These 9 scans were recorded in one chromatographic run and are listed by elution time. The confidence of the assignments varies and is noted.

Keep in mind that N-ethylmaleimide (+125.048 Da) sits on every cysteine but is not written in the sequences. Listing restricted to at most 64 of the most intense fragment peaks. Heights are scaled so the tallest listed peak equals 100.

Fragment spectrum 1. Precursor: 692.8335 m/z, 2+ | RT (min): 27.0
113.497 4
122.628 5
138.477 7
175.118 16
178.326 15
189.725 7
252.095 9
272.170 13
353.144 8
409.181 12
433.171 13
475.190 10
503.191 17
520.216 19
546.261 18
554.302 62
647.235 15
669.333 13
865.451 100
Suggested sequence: YGGGGQPVDPANPR (90%)
Formula: C59H89N19O20
Fragment ions: 175.118: y1, 272.170: y2, 503.191: b6-NH3, 520.216: b6, 554.302: y5, 669.333: y6, 865.451: y8

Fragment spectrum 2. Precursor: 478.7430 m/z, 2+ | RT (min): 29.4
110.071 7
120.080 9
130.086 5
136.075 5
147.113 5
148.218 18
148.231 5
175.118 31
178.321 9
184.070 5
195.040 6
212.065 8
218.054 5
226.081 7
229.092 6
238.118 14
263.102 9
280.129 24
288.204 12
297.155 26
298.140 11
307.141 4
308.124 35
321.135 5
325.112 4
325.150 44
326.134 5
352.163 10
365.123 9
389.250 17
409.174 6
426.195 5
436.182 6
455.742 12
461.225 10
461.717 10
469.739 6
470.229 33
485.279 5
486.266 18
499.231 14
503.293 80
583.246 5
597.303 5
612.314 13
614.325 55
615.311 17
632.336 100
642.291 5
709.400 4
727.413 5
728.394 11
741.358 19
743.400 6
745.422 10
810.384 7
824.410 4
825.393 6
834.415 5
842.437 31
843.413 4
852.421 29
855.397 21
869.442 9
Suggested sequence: NN[Ammonia-loss]IENTLR (45%); N[Ammonia-loss]NIENTLR (30%)
Localization is not certain.
Fragment ions (best match): 175.118: y1, 184.070: a2, 195.040: b2-NH3, 212.065: b2, 288.204: y2, 297.155: a3, 307.141: b3-H2O, 308.124: b3-NH3, 325.150: b3, 389.250: y3, 436.182: b4-H2O, 469.739: parent-H2O++, 470.229: parent-NH3++, 485.279: y4-H2O, 486.266: y4-NH3, 503.293: y4, 614.325: y5-H2O, 615.311: y5-NH3, 632.336: y5, 727.413: y6-H2O, 728.394: y6-NH3, 745.422: y6, 842.437: y7

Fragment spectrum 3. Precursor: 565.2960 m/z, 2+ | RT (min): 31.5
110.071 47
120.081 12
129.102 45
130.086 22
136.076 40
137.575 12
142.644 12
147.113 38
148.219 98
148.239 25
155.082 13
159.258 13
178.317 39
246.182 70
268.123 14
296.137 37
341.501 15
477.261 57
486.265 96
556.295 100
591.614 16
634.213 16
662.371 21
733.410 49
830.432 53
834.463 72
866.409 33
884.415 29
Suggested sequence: TGHTATISDVK (99%)
Formula: C47H80N14O18
Fragment ions: 110.071: imm. H, 129.102: y1-H2O, 130.086: y1-NH3, 147.113: y1, 246.182: y2, 296.137: b3, 477.261: y9-H2O++, 486.265: y9++, 556.295: parent-H2O++, 662.371: y6, 733.410: y7, 834.463: y8, 866.409: b9-H2O, 884.415: b9

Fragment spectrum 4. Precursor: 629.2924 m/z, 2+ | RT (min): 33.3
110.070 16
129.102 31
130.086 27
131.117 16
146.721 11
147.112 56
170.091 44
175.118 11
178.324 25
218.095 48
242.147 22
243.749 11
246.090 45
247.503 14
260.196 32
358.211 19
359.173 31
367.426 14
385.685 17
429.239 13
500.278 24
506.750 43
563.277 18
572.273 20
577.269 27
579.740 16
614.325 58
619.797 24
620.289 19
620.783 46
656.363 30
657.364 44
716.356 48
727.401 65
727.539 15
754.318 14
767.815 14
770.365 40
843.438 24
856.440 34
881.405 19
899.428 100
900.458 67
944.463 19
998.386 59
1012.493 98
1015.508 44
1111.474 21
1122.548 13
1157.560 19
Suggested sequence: NMLEHEDEIK (99%)
Formula: C52H84N14O20S
Fragment ions: 110.070: imm. H, 129.102: y1-H2O, 130.086: y1-NH3, 147.112: y1, 218.095: a2, 246.090: b2, 260.196: y2, 359.173: b3, 385.685: y6++, 506.750: y8++, 572.273: y9++, 620.289: parent-H2O++, 620.783: parent-NH3++, 754.318: b6, 770.365: y6, 881.405: y7-H2O, 998.386: b8, 1012.493: y8, 1111.474: b9

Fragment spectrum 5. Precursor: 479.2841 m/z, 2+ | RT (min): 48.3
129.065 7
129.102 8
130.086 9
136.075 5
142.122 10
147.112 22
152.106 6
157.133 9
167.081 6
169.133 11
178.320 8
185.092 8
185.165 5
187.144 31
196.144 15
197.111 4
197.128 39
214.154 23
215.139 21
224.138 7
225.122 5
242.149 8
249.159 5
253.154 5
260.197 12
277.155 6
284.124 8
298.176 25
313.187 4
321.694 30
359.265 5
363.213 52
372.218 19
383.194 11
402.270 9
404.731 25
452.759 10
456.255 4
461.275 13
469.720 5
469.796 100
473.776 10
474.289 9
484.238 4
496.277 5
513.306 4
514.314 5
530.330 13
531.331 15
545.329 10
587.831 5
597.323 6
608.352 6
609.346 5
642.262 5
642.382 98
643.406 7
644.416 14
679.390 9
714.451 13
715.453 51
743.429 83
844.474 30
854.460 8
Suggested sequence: LTTPADVIK (99%)
Formula: C43H76N10O14
Fragment ions: 129.102: y1-H2O, 130.086: y1-NH3, 147.112: y1, 187.144: a2, 197.128: b2-H2O, 215.139: b2, 260.197: y2, 284.124: int PAD, 298.176: b3-H2O, 321.694: y6++, 359.265: y3, 363.213: y7-H2O++, 372.218: y7++, 383.194: int PADV, 474.289: y4, 496.277: int PADVI, 545.329: y5, 642.382: y6, 743.429: y7, 844.474: y8

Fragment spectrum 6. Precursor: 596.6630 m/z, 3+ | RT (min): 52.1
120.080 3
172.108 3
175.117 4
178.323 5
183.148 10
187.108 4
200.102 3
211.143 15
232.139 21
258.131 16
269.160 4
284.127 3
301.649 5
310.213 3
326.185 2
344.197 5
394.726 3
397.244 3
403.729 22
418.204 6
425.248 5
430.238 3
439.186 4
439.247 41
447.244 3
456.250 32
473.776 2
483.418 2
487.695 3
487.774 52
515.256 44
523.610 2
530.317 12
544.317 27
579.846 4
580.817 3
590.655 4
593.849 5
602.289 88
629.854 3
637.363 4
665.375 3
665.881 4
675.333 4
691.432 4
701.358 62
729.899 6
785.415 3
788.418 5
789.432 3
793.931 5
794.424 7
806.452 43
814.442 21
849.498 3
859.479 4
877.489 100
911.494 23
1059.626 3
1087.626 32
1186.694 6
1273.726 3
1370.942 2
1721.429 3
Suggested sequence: PGVRPIADAPLVSPADGR (99%)
Formula: C78H130N24O24
Fragment ions: 175.117: y1, 183.148: int PI-CO, 187.108: int VS, 211.143: int PI, 232.139: y2, 258.131: y5++, 301.649: y6++, 310.213: int PLV, 394.726: b8-H2O++, 397.244: int PLVS, 403.729: b8++, 418.204: y4, 430.238: b9-H2O++, 439.247: b9++, 447.244: y9-H2O++, 456.250: y9++, 487.774: b10++, 515.256: y5, 544.317: b11++, 590.655: parent-H2O+++, 593.849: b12++, 602.289: y6, 637.363: b13++, 701.358: y7, 789.432: b8-NH3, 806.452: b8, 814.442: y8, 849.498: a9, 859.479: b9-H2O, 877.489: b9, 911.494: y9, 1059.626: a11, 1087.626: b11, 1186.694: b12, 1273.726: b13

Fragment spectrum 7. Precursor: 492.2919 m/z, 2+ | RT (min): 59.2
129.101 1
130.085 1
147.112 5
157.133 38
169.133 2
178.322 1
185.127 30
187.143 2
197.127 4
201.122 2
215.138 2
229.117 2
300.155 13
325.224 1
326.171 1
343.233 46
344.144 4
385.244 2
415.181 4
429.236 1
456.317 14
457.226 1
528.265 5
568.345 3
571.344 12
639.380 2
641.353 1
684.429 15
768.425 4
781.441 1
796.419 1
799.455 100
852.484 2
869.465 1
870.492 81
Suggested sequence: IADLDIPVK (99%)
Formula: C45H78N10O14
Fragment ions: 129.101: y1-H2O, 130.085: y1-NH3, 147.112: y1, 157.133: a2, 169.133: int PV-CO, 185.127: b2, 197.127: int PV, 201.122: int DL-CO, 229.117: int DL, 300.155: b3, 325.224: y3-H2O, 326.171: int DIP, 343.233: y3, 344.144: int DLD, 415.181: int ADLD, 456.317: y4, 457.226: int DLDI, 528.265: b5, 571.344: y5, 641.353: b6, 684.429: y6, 781.441: y7-H2O, 799.455: y7, 852.484: y8-H2O, 870.492: y8

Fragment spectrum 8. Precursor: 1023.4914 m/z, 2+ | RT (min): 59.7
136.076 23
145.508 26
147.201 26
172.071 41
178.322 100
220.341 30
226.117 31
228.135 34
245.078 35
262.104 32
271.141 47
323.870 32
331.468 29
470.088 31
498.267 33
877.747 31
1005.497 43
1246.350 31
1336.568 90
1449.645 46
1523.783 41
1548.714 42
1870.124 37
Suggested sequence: GNVQVVLPHVTESYSSSQD (90%)
Formula: C87H136N24O33
Fragment ions: 136.076: imm. Y, 172.071: b2, 228.135: int VQ, 245.078: y2-NH3, 262.104: y2, 271.141: b3, 498.267: b5, 1336.568: y12, 1449.645: y13, 1523.783: b14, 1548.714: y14

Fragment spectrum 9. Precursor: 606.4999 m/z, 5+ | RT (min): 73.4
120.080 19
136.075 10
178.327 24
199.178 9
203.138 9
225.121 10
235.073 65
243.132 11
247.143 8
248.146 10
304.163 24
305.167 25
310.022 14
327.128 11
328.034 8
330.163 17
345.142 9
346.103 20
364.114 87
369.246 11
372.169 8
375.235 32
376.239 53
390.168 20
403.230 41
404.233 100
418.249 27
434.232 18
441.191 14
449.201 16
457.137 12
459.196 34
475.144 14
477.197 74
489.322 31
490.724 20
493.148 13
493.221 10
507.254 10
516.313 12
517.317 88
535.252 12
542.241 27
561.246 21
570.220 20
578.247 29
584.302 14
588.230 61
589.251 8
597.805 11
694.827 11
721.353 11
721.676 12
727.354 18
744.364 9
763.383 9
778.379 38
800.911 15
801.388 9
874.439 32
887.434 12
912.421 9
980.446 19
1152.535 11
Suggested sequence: AHIVQN[Deamidated]GGAGGGNFFLVHVATPLEHCEK (80%); AHIVQ[Deamidated]NGGAGGGNFFLVHVATPLEHCEK (10%)
Localization is not certain.
Fragment ions (best match): 120.080: imm. F, 490.724: y7++, 694.827: y11++, 721.353: b7, 727.354: y19+++, 744.364: y12++, 778.379: b8, 800.911: y13++, 874.439: y14++, 980.446: y7, 1152.535: y9

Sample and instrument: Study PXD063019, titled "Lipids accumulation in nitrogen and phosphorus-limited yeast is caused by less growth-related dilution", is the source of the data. Species in the dataset: Yarrowia lipolytica and Rhodotorula toruloides. Recorded for this sample: strain: IFO0880; material: cells; method: label-free data-dependent acquisition, Orbitrap Fusion Lumos. Protein digestion was performed with trypsin. Frag. method: HCD.